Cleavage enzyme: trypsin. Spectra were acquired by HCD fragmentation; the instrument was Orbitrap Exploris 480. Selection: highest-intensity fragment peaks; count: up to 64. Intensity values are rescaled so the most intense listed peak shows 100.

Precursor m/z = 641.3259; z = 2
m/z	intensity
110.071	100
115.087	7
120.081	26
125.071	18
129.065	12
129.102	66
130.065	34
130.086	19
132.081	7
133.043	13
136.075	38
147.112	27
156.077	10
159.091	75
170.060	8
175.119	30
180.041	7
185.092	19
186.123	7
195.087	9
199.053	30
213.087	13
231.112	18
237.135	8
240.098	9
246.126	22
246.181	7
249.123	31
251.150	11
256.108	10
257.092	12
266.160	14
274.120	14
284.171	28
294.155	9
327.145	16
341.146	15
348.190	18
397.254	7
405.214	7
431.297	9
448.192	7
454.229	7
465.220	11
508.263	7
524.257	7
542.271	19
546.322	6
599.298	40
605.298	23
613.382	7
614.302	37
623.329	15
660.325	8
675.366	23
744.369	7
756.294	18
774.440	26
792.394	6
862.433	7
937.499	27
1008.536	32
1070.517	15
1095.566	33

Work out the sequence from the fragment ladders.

The precursor at m/z 641.3259, charge 2+, has a neutral mass of 1280.637 Da.

From a start of water plus a proton (19.018), the y ions read from the C-terminal end:
y1 147.112: +128.094 = K
y2 246.181: +99.069 = V
y4 431.297: +185.116 = possibly G + K
y5 546.322: +115.025 = D
y6 675.366: +129.044 = E
y7 774.440: +99.074 = V
y8 937.499: +163.059 = Y
y9 1008.536: +71.037 = A
y10 1095.566: +87.030 = S
From: last y ion; to: whole peptide (MH+); difference: 186.08 = W

Result: WSAYVED<185.116>VK, incomplete where a mass is shown.

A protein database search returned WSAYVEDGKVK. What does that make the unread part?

GK accounts for the 185.116 gap (calc. 185.116).
Whole peptide: calculated 1280.640 Da, measured 1280.637.

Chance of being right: 0.99
Assigned peaks:
- y1-H2O, 129.102
- y1-NH3, 130.086
- immonium Y, 136.075
- y1, 147.112
- immonium W, 159.091
- a2, 246.126
- y2, 246.181
- b2-H2O, 256.108
- b2, 274.120
- b3-H2O, 327.145
- y4, 431.297
- y5, 546.322
- y6, 675.366
- y7, 774.440
- y8, 937.499
- y9, 1008.536
- y10, 1095.566